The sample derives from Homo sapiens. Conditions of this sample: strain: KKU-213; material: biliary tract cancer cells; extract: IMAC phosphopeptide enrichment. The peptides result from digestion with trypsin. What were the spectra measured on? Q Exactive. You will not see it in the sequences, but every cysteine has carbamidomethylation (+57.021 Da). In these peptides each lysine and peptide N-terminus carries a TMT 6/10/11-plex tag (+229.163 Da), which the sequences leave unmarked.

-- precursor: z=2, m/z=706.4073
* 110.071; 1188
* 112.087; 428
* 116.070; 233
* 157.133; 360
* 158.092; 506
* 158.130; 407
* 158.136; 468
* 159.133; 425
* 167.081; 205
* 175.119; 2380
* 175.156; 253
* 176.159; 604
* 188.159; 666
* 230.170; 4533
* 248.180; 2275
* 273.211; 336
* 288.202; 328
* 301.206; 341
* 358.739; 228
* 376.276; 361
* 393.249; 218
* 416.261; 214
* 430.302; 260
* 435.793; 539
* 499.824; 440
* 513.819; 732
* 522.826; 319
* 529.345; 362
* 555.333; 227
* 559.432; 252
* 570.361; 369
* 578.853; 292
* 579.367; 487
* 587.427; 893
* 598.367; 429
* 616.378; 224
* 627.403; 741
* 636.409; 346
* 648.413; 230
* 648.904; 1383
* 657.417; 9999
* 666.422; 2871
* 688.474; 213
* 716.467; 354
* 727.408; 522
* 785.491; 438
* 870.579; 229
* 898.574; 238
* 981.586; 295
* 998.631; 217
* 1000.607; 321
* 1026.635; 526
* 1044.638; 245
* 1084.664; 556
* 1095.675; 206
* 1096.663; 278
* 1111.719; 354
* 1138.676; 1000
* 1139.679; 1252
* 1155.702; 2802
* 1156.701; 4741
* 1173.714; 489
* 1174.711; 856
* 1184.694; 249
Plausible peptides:
1) KES(ph)IQLR (very high)
Elemental formula: C53[13C]8H109N14[15N]2O19P
Precursor mass error: -0.1 ppm
Share of listed intensity explained: 43%
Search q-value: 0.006
Neutral mass: 1410.800 Da
Order taken from the database: none
Fragment annotation:
112.09  immonium R-NH3
158.09  y1-NH3
175.12  y1
230.17  whole tag
288.20  y2
416.26  y3
513.82  b5-H3PO4^2+
529.35  y4
559.43  a1
570.36  b6-H3PO4^2+
587.43  b1
598.37  y5-H3PO4
657.42  p-H3PO4^2+
688.47  a2
716.47  b2
727.41  y6-H3PO4
785.49  b3-H3PO4
898.57  b4-H3PO4
1026.64  b5-H3PO4